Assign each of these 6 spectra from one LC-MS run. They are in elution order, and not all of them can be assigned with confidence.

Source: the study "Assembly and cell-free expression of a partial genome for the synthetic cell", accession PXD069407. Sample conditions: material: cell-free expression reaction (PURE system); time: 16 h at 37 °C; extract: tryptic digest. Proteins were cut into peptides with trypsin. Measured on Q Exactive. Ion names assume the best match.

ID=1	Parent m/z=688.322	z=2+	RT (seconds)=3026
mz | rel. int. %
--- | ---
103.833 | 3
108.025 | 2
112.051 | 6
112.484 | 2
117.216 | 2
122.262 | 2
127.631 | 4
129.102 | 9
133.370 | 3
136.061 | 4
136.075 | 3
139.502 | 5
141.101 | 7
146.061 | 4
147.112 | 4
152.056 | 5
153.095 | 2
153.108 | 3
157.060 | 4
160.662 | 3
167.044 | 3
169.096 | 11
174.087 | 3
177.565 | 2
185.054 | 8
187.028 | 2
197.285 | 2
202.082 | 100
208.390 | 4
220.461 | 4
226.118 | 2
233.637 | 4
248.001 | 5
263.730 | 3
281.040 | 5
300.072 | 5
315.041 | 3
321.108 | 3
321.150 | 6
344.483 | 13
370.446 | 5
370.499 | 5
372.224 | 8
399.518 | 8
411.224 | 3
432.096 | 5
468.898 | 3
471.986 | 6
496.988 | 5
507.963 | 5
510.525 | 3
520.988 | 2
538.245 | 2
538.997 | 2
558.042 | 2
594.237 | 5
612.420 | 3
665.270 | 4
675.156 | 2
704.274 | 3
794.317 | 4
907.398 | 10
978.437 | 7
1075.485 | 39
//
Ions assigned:
147.112	y1 +K
372.224	y3 +PQ
594.237	y4 +C[Cysteinyl]
665.270	y5 +A
794.317	y6 +E
907.398	y7 +L
978.437	y8 +A
1075.485	y9 +P
538.245	y9++
202.082	b2 +SN
129.102	y1-H2O
185.054	b2-NH3
174.087	a2
141.101	int PA-CO
169.096	int PA
226.118	int PQ
411.224	int PALE
704.274	int PALEAC[Cysteinyl]
Interpretation: SNVPALEAC[Cysteinyl]PQK [90%]
Calculated mass: 1374.6272 Da
Cleavages seen: 9 of 11

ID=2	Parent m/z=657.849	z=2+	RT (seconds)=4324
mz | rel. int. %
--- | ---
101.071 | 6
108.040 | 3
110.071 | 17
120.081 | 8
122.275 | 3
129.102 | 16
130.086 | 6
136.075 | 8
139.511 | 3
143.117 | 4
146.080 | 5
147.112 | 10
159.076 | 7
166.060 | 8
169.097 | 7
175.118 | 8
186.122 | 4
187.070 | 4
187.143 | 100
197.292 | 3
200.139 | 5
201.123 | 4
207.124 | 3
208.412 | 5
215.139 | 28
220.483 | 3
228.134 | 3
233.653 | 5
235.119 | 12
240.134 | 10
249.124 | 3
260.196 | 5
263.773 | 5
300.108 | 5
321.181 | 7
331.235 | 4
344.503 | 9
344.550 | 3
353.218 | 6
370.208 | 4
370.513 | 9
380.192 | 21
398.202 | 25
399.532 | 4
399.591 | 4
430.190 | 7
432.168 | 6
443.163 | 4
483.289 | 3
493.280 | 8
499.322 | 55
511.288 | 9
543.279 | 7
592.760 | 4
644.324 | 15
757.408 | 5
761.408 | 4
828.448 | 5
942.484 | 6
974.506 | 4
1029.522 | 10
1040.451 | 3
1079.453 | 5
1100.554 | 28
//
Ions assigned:
147.112	y1 +K
430.190	y4 +N[Ammonia-loss]GE
543.279	y5 +I
644.324	y6 +T
757.408	y7 +I
828.448	y8 +A
942.484	y9 +N
1029.522	y10 +S
1100.554	y11 +A
215.139	b2 +TI
129.102	y1-H2O
130.086	y1-NH3
370.208	y7-H2O++
187.143	a2
Interpretation: TIASNAITIN[Ammonia-loss]GEK [70%] or none of these [30%]

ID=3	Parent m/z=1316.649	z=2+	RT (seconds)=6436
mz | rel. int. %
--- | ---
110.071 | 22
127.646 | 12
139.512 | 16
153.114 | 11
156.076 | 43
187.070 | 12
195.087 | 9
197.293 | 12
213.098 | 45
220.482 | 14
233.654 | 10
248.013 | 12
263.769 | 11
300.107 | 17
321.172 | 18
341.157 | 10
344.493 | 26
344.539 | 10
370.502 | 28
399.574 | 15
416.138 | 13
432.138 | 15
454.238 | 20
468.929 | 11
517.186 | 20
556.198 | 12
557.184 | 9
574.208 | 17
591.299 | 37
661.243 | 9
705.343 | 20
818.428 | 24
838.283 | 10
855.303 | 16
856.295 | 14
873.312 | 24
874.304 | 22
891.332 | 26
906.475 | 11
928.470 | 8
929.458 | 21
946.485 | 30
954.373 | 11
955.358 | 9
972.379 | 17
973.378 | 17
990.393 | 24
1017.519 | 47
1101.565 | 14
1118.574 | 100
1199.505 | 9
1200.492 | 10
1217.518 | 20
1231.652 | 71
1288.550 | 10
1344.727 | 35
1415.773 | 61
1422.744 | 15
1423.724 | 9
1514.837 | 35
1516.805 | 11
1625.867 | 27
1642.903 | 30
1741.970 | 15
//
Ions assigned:
156.076	y1 +H
213.098	y2 +G
341.157	y3 +Q
454.238	y4 +L
591.299	y5 +H
705.343	y6 +N
818.428	y7 +I
946.485	y8 +Q
1017.519	y9 +A
1118.574	y10 +T
1231.652	y11 +L
1344.727	y12 +L
1415.773	y13 +A
1514.837	y14 +V
1642.903	y15 +Q
1741.970	y16 +V
187.070	b2 +DA
416.138	b4 +ND
517.186	b5 +T
574.208	b6 +G
661.243	b7 +S
891.332	b9 +TE
990.393	b10 +V
1217.518	b12 +QV
1288.550	b13 +A
195.087	y2-H2O
929.458	y8-NH3
1625.867	y15-NH3
556.198	b6-H2O
557.184	b6-NH3
873.312	b9-H2O
874.304	b9-NH3
972.379	b10-H2O
973.378	b10-NH3
1199.505	b12-H2O
1200.492	b12-NH3
110.071	immonium H
Interpretation: DANDTGSTEVQVALLTAQINHLQGH [99%]
Calculated mass: 2631.2889 Da
Cleavages seen: 21 of 24

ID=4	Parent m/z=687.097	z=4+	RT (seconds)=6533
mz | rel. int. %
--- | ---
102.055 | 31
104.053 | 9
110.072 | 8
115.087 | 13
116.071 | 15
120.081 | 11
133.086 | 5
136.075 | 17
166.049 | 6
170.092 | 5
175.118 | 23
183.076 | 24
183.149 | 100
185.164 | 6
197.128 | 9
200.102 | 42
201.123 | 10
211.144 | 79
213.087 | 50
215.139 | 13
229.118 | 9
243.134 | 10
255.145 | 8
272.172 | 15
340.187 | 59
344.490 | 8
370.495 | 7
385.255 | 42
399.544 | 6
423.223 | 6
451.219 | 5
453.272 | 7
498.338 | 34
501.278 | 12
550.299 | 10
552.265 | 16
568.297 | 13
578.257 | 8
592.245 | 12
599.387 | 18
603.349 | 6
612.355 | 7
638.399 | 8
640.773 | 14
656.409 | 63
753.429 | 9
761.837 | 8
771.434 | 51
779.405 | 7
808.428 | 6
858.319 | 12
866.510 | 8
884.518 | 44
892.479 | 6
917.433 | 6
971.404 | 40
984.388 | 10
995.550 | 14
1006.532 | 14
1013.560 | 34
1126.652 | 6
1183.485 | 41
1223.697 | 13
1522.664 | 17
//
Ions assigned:
175.118	y1 +R
272.172	y2 +P
385.255	y3 +L
498.338	y4 +L
599.387	y5 +T
656.409	y6 +G
771.434	y7 +D
884.518	y8 +I
1013.560	y9 +E
1126.652	y10 +L
1223.697	y11 +P
612.355	y11++
200.102	b2 +AQ
858.319	b7
971.404	b8 +L
1183.485	b10 +PD
592.245	b10++
640.773	b11++ +P
1522.664	b13 +LE
761.837	b13++
255.145	y2-NH3
638.399	y6-H2O
753.429	y7-H2O
866.510	y8-H2O
995.550	y9-H2O
603.349	y11-H2O++
183.076	b2-NH3
183.149	int LP-CO
197.128	int TL-H2O
201.123	int DL-CO
211.144	int LP
213.087	int PD
215.139	int TL
229.118	int DL
243.134	int LE
340.187	int PLE
423.223	int LPDP
453.272	int LEPL
552.265	int PDPLE
568.297	int PLEID
102.055	immonium E
110.072	immonium H
Interpretation: AQC[Cysteinyl]LAHDLPDPLEPLEIDGTLLPR [85%] or none of these [15%]
Calculated mass: 2744.3513 Da
Cleavages seen: 16 of 23

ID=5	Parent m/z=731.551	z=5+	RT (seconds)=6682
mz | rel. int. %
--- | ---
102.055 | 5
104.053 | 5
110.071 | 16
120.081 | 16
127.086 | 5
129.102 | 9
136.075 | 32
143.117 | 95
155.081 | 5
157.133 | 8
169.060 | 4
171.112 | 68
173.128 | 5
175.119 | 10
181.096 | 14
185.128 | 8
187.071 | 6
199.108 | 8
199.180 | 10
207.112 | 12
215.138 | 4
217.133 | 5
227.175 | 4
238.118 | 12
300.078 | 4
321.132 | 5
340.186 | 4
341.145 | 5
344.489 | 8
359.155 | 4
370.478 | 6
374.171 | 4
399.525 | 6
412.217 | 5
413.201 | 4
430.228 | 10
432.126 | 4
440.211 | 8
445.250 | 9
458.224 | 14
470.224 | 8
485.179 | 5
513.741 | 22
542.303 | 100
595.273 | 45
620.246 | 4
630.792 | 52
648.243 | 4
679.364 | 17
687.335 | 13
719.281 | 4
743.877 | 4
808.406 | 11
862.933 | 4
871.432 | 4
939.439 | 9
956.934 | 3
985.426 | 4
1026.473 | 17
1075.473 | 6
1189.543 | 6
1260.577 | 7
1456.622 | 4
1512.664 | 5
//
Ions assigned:
175.119	y1 +R
445.250	y5
542.303	y6 +P
679.364	y7 +H
340.186	y7++
808.406	y8 +E
939.439	y9 +M
470.224	y9++
1026.473	y10 +S
513.741	y10++
1189.543	y11 +Y
595.273	y11++
1260.577	y12 +A
630.792	y12++
687.335	y13++ +I
743.877	y14++ +L
871.432	y17++ +GPT
171.112	b2 +AV
458.224	b5 +EGT
956.934	b15++
985.426	b16++ +G
862.933	y17-NH3++
440.211	b5-H2O
1075.473	b18-H2O++
143.117	a2
430.228	a5
127.086	int GP-CO
155.081	int GP
157.133	int IA-CO
169.060	int EG-H2O
181.096	int TP-H2O
185.128	int IA
187.071	int EG
199.108	int TP
199.180	int LI-CO
215.138	int TL
227.175	int LI
374.171	int PFE
485.179	int SMEH
102.055	immonium E
104.053	immonium M
110.071	immonium H
120.081	immonium F
136.075	immonium Y
Interpretation: AVEGTPFEC[Glutathione]LKDAFVGPTLIAYSMEHPGAAAR [35%] or none of these [65%]

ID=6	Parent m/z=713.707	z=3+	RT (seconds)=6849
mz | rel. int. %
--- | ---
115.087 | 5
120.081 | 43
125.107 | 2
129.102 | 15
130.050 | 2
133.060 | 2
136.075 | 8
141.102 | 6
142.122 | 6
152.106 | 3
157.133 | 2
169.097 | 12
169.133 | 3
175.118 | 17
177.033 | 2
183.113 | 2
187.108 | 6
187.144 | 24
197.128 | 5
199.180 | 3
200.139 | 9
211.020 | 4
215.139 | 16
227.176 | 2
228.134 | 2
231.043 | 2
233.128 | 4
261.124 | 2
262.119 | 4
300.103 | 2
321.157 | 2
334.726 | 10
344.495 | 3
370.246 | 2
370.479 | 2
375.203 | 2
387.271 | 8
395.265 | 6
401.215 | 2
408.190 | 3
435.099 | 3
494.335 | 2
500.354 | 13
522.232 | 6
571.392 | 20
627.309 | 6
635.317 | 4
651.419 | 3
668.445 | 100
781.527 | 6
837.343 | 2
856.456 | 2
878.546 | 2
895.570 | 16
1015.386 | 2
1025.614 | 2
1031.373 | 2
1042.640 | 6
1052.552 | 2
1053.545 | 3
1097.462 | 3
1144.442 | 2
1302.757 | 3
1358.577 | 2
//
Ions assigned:
175.118	y1 +R
387.271	y3 +LV
500.354	y4 +I
571.392	y5 +A
668.445	y6 +P
334.726	y6++
781.527	y7 +L
895.570	y8 +N
1042.640	y9 +F
1302.757	y11 +PY
215.139	b2 +LT
837.343	b5 +IC[Glutathione]T
1097.462	b7 +PY
1358.577	b9 +FN
370.246	y3-NH3
651.419	y6-NH3
878.546	y8-NH3
1025.614	y9-NH3
197.128	b2-H2O
187.144	a2
141.102	int PA-CO
169.097	int PA
199.180	int IL-CO
200.139	int NL-CO
227.176	int IL
228.134	int NL
233.128	int PY-CO
261.124	int PY
262.119	int FN
375.203	int FNL
395.265	int LPAI
408.190	int PYF
494.335	int PAILV
522.232	int PYFN
635.317	int PYFNL
120.081	immonium F
136.075	immonium Y
Interpretation: LTIC[Glutathione]TPYFNLPAILVR [85%] or none of these [15%]
Calculated mass: 2138.0904 Da
Cleavages seen: 10 of 15